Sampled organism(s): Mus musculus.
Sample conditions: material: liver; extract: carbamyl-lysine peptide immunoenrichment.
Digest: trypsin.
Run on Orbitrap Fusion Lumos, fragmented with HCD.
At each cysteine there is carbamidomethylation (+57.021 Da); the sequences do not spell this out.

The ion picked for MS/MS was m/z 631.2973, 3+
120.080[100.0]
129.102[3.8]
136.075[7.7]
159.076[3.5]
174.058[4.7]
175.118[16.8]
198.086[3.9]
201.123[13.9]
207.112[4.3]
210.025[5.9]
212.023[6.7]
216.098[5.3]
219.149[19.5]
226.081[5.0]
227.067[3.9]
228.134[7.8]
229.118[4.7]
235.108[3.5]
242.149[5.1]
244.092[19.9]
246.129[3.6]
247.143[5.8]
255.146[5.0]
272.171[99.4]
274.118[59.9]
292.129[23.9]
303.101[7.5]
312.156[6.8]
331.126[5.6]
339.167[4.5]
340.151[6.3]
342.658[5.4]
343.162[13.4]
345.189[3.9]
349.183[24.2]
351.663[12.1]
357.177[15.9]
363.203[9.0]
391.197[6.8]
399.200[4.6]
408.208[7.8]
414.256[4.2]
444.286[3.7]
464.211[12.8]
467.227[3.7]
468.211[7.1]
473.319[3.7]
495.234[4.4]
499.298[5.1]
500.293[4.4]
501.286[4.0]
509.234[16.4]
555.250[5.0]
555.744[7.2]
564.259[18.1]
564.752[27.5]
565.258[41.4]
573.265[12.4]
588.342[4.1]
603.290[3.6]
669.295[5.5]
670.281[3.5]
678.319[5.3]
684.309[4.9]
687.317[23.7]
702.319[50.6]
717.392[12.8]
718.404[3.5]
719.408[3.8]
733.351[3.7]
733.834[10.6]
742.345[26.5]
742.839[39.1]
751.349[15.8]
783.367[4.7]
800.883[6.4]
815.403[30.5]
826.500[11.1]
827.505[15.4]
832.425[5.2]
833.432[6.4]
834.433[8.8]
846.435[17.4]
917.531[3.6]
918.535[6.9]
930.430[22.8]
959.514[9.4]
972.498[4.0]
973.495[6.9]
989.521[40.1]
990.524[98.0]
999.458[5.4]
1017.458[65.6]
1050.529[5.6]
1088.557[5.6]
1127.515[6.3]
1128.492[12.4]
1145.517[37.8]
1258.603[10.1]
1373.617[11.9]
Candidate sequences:
* GSFVQDIQSDIHTDSSR 99%
Mods: none | Monoisotopic mass: 1890.8708 Da | Error: -0.4 ppm | Bonds covered: 13 of 16 | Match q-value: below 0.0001 | Species: Mus musculus | Observed mass: 1890.870 Da | Residues the ladder does not order: G1-F3
Peak assignments: 120.080: F immonium, 1017.458: y9, 274.118: b3-H2O, 702.319: y6, 565.258: y5, 742.839: y13-NH3^2+, 1145.517: y10, 815.403: y7, 564.752: y10-NH3^2+, 742.345: y13-H2O^2+, 349.183: y3, 292.129: b3, 687.317: y12^2+, 930.430: y8, 244.092: internal QD, 219.149: internal FV-CO, 564.259: y10-H2O^2+, 175.118: y1, 509.234: y9^2+, 357.177: internal QDI, 751.349: y13^2+, 201.123: internal DI-CO, 343.162: internal VQD, 464.211: y4, 1128.492: y10-NH3, 573.265: y10^2+, 351.663: y6^2+, 1373.617: y12, 1258.603: y11, 363.203: a4, 228.134: internal VQ, 408.208: y7^2+, 391.197: b4, 800.883: y14^2+, 1127.515: y10-H2O, 247.143: internal FV, 331.126: internal QSD, 342.658: y6-H2O^2+, 999.458: y9-H2O, 678.319: y12-H2O^2+, 216.098: internal QS, 242.149: internal IQ, 684.309: y6-H2O, 229.118: internal DI, 399.200: y7-H2O^2+, 207.112: internal SF-CO, 198.086: internal QS-H2O, 467.227: internal DIHT, 235.108: internal SF